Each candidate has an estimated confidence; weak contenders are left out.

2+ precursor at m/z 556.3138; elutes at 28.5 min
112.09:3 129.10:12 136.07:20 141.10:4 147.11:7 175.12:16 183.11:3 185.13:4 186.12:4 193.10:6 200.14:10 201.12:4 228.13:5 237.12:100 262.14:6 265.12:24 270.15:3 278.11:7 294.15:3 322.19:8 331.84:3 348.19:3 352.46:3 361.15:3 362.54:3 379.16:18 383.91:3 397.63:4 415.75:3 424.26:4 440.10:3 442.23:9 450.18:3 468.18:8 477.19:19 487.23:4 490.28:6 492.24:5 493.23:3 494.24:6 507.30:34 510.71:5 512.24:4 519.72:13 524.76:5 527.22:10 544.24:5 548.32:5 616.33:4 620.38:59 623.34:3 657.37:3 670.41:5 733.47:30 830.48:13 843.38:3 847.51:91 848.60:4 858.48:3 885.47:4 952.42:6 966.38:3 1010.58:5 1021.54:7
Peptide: TYNLIK(+57.02)FR (prob. 0.90)
Modifications: carbamidomethylation on K6
Theoretical neutral mass: 1110.6186 Da
Precursor mass error: -5.0 ppm
Explained intensity: 68%
Backbone bonds with an ion: 7 of 7
Protein match: DNA-directed RNA polymerase subunit beta (rpoB, A5FIJ3)
Species: Flavobacterium johnsoniae
Order taken from the database: none
Peak annotations: 112.09 imm(R-NH3); 136.07 imm(Y); 175.12 y1; 200.14 internal NL-CO; 228.13 internal NL; 237.12 a2; 265.12 b2; 278.11 internal YN; 322.19 y2; 361.15 b3-H2O; 379.16 b3; 415.75 y6-NH3++; 424.26 y6++; 490.28 y3-NH3; 492.24 b4; 507.30 y3; 620.38 y4; 733.47 y5; 830.48 y6-NH3; 847.51 y6; 1010.58 y7

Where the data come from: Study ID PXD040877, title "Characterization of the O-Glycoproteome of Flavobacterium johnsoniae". The sample was obtained from Flavobacterium johnsoniae UW101. Sample conditions: strain: UW101; material: soluble fraction; extract: SDS-PAGE gel bands, trypsin digest. Proteolytic enzyme: trypsin. What were the spectra measured on? Orbitrap Fusion Lumos.